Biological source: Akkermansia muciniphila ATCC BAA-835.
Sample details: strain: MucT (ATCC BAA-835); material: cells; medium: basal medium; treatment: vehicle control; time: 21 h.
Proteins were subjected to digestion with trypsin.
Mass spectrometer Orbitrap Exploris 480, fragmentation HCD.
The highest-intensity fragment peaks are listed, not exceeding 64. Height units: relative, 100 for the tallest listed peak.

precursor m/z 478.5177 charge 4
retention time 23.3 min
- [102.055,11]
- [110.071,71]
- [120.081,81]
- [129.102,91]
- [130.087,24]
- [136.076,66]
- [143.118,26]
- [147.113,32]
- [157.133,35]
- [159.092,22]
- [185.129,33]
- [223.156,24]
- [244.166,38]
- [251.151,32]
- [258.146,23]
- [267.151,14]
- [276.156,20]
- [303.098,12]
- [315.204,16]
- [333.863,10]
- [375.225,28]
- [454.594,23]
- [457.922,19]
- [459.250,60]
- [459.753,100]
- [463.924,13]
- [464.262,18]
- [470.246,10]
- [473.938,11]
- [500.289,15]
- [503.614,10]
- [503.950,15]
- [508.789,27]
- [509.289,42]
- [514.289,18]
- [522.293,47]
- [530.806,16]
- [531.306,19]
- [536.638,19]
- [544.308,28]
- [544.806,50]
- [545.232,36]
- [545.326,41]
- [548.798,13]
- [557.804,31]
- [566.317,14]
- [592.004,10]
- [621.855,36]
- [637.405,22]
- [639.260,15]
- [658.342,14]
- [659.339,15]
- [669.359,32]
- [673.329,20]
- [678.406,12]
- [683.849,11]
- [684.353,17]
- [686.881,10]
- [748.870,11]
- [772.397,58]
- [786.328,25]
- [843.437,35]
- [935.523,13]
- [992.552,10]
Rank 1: HLKLRDTYSKFFVEK - 0.99
Modifications: none; Formula: C90H139N23O23; Error: +0.1 ppm; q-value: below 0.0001; From protein: Uncharacterized protein (Amuc_0326, B2UMW0); Neutral mass: 1910.042 Da
What each peak is: y1 (147.113), y2 (276.156), y3 (375.225), y4 (522.293), y5 (669.359), y14(3+) (592.004), b2 (251.151), b8(2+) (514.289), b9(2+) (557.804), b10(2+) (621.855), b11(3+) (463.924), y1-H2O (129.102), y1-NH3 (130.087), y2-H2O (258.146), b9-H2O(2+) (548.798), a2 (223.156), E immonium (102.055), H immonium (110.071), F immonium (120.081), Y immonium (136.076), b11(3+)+i (464.262)